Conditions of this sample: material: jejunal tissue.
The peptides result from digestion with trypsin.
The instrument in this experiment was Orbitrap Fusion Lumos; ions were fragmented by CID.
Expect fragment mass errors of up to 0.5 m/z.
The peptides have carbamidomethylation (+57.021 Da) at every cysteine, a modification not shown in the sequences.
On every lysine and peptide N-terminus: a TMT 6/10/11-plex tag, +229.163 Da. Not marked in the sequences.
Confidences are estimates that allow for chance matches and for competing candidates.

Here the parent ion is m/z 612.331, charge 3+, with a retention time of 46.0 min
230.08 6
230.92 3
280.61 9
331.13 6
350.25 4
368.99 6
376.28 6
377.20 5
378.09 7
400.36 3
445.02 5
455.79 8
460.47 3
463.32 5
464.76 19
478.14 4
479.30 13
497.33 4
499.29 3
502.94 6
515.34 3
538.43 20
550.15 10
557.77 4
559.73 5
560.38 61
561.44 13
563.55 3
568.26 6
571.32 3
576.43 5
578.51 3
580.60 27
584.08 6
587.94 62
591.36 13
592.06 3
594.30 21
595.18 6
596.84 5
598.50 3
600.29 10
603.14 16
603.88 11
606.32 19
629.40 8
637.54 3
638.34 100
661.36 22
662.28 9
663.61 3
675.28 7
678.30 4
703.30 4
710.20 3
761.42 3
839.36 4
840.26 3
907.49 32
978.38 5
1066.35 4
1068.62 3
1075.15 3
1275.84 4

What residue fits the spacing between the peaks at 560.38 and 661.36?
Gap: 100.98 | Match: threonine (T) | Residue mass: 101.05

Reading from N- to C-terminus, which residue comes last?
Lysine (K)

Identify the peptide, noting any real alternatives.
ETDSSSAPAVTPSK
How sure: 0.99

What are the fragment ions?
280.61 y3²⁺, 376.28 y1, 455.79 y7-H2O²⁺, 463.32 y2, 464.76 y7²⁺, 502.94 b8²⁺, 538.43 b9²⁺, 560.38 y3, 561.44 y3 isotope, 587.94 b10²⁺, 606.32 p-H2O³⁺, 638.34 b11²⁺, 661.36 y4, 907.49 b7